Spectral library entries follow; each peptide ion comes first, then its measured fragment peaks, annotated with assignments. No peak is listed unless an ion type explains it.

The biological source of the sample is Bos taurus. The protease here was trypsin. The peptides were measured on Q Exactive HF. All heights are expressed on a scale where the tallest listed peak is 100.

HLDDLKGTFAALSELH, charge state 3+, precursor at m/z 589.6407
BEGIN PEAKS
1) 156.077, 100.0 <y1>
2) 201.123, 14.0 <internal-LS>
3) 223.154, 38.5 <a2>
4) 251.149, 43.3 <b2>
5) 269.160, 37.6 <y2>
6) 344.145, 12.0 <internal-LDD>
7) 481.203, 23.9 <b4>
8) 485.230, 26.0 <y4>
9) 583.634, 11.2 <parent-H2O³⁺>
10) 585.294, 11.0 <b11²⁺>
11) 594.289, 27.2 <b5>
12) 598.317, 19.0 <y5>
13) 669.351, 20.0 <y6>
14) 722.383, 13.8 <b6>
15) 740.386, 26.6 <y7>
16) 887.465, 13.0 <y8>
17) 1045.534, 13.5 <y10>
END PEAKS
Chance of being right: 99%

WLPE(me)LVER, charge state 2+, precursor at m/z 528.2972
BEGIN PEAKS
1) 84.044, 6.5 <imm(E-H2O)>
2) 86.097, 17.9 <imm(L/I)>
3) 102.055, 1.2 <imm(E)>
4) 112.087, 1.6 <imm(R-NH3)>
5) 158.092, 1.3 <y1-NH3>
6) 159.091, 10.2 <imm(W)>
7) 175.119, 13.5 <y1>
8) 185.165, 1.0 <internal-LV-CO>
9) 213.123, 13.9 <internal-PE(me)-CO>
10) 213.158, 2.2 <internal-LV>
11) 241.118, 16.9 <internal-PE(me)>
12) 272.175, 71.0 <a2>
13) 300.170, 9.9 <b2>
14) 304.159, 2.5 <y2>
15) 354.202, 6.2 <internal-LPE(me)>
16) 378.715, 56.7 <y6²⁺>
17) 403.230, 7.9 <y3>
18) 453.268, 2.3 <internal-PE(me)LV>
19) 516.313, 26.4 <y4>
20) 519.784, 1.7 <parent-NH3²⁺>
21) 659.372, 20.4 <y5>
22) 739.394, 2.5 <y6-NH3>
23) 756.423, 100.0 <y6>
24) 869.502, 2.2 <y7>
END PEAKS
Chance of being right: 90%

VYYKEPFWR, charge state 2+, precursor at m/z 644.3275
BEGIN PEAKS
1) 102.055, 8.3 <imm(E)>
2) 120.081, 31.9 <imm(F)>
3) 136.076, 100.0 <imm(Y)>
4) 158.092, 3.3 <y1-NH3>
5) 159.092, 6.1 <imm(W)>
6) 175.119, 19.7 <y1>
7) 227.102, 5.8 <internal-EP>
8) 235.144, 62.0 <a2>
9) 240.134, 4.3 <internal-KE-H2O>
10) 258.145, 3.3 <internal-KE>
11) 263.139, 41.0 <b2>
12) 292.165, 22.1 <internal-YK>
13) 299.137, 10.6 <internal-YY-CO>
14) 327.132, 4.7 <internal-YY>
15) 344.177, 4.1 <y2-NH3>
16) 421.209, 4.8 <internal-YKE>
17) 431.733, 17.2 <y6²⁺>
18) 504.256, 3.6 <y7-H2O²⁺>
19) 513.263, 18.4 <y7²⁺>
20) 584.271, 3.3 <internal-YYKE>
21) 588.289, 3.7 <y4-NH3>
22) 594.796, 18.7 <y8²⁺>
23) 605.320, 71.1 <y4>
24) 683.339, 7.0 <b5>
25) 716.349, 5.3 <y5-H2O>
26) 734.361, 47.0 <y5>
27) 862.458, 40.4 <y6>
28) 1025.523, 43.7 <y7>
END PEAKS
Chance of being right: 99%